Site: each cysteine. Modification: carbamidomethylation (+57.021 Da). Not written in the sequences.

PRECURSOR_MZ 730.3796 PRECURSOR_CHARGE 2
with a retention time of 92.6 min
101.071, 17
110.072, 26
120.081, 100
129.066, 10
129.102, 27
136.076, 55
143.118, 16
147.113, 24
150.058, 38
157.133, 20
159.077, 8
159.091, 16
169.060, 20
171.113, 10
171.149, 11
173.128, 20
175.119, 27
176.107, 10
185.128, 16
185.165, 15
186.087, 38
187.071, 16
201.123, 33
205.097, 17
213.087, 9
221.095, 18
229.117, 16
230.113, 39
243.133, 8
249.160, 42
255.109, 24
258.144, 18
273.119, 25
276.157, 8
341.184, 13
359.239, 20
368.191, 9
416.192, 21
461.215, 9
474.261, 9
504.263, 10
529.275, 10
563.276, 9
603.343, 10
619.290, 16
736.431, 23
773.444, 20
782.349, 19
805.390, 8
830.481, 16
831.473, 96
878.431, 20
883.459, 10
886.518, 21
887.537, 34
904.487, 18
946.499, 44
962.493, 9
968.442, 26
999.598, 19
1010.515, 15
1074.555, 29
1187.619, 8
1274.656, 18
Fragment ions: 175.12 y1 | 359.24 y3 | 474.26 y4 | 831.47 y7 | 946.50 y8 | 1074.56 y9 | 1187.62 y10 | 1274.66 y11 | 186.09 b2 | 273.12 b3 | 529.28 y9-NH3++ | 169.06 b2-NH3 | 255.11 b3-H2O | 368.19 b4-H2O | 101.07 imm(Q) | 120.08 imm(F)
Best hit: GQSLQDPFLN[Deamidated]ALR, secure, 99%
PTMs: deamidation on N10; Chemical formula: C64H102N18O21; Theoretical neutral mass: 1458.7467 Da; Intensity explained: 36%; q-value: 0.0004; From protein: RNA-binding protein Hfq (hfq, P0A6X5); Protein positions: 4-16

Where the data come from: The material is from Escherichia coli. The sample: strain: K-12; material: cell pellet; medium: M9 minimal medium with glucose. Proteins were cut into peptides with trypsin. The measurements used Q Exactive Plus as the mass spectrometer and HCD for fragmentation.